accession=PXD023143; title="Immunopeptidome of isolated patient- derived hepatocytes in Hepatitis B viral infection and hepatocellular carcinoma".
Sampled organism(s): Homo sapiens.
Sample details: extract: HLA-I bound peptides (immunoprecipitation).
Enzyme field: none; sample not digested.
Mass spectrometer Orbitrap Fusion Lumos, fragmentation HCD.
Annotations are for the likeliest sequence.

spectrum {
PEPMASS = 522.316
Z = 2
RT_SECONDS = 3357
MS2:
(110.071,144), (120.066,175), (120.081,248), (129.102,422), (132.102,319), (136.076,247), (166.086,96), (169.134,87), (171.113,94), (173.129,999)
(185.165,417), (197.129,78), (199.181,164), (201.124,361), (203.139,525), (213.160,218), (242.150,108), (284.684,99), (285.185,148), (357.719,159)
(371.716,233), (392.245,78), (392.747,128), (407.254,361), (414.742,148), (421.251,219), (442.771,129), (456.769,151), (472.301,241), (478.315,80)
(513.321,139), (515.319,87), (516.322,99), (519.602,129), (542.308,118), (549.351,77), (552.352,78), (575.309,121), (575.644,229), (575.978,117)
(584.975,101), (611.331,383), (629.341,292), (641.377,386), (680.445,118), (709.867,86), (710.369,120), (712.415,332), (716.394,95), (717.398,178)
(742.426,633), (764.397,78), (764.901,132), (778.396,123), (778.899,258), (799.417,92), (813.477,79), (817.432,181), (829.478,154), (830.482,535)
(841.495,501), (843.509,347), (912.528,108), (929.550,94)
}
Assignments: 132.102 [y1]; 203.139 [y2]; 552.352 [y5]; 680.445 [y6]; 843.509 [y7]; 201.124 [b2]; 629.341 [b5]; 742.426 [b6]; 371.716 [b6 2+]; 841.495 [b7]; 421.251 [b7 2+]; 912.528 [b8]; 456.769 [b8 2+]; 611.331 [b5-H2O]; 173.129 [a2]; 171.113 [internal VA]; 185.165 [internal LV-CO]; 213.160 [internal LV]; 478.315 [internal KHLV]; 542.308 [internal LYKH]; 110.071 [imm. H]; 136.076 [imm. Y]
Peptide: SLYKHLVAL [almost certain, 99%]
Molecular formula: C50H82N12O12
Calculated monoisotopic mass: 1042.6175 Da
Species: Homo sapiens
Stretches of unproven order: S1-L2